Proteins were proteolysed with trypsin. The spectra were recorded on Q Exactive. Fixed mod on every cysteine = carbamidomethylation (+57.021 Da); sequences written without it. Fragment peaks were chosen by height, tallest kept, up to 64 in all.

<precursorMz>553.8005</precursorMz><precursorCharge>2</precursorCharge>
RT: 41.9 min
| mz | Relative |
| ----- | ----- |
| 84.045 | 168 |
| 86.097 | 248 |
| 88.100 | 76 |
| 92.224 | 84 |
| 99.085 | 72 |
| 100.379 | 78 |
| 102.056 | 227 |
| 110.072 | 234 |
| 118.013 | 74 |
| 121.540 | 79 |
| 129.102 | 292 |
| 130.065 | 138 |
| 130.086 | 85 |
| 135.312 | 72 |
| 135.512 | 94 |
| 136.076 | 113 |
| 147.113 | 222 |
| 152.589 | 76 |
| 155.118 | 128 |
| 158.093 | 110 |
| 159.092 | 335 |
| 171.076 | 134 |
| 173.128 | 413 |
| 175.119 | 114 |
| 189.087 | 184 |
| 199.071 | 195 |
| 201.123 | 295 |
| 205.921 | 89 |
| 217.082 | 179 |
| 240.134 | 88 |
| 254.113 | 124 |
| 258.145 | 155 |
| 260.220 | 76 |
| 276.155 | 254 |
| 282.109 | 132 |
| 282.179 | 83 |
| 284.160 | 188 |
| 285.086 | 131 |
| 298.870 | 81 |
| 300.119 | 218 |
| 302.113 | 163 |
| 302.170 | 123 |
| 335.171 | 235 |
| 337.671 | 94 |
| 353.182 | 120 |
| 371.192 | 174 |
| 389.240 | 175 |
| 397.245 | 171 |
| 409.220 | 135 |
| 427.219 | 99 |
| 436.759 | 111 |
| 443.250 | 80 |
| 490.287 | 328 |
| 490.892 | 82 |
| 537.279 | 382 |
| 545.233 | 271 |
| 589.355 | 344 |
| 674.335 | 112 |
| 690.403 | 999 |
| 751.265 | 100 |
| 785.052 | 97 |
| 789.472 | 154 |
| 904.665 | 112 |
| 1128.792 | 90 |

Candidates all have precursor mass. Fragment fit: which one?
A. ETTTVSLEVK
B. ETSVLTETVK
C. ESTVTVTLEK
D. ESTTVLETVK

C; ESTVTVTLEK.

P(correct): 0.99
What each peak is:
147.113	y_1
276.155	y_2
389.240	y_3
490.287	y_4
589.355	y_5
690.403	y_6
789.472	y_7
217.082	b_2
129.102	y_1-H2O
130.086	y_1-NH3
258.145	y_2-H2O
436.759	y_8-H2O++
199.071	b_2-H2O
300.119	b_3-H2O
102.056	a_1
189.087	a_2
284.160	int. TVT-H2O
302.170	int. TVT
443.250	int. VTLE
84.045	immonium E-H2O
86.097	immonium L/I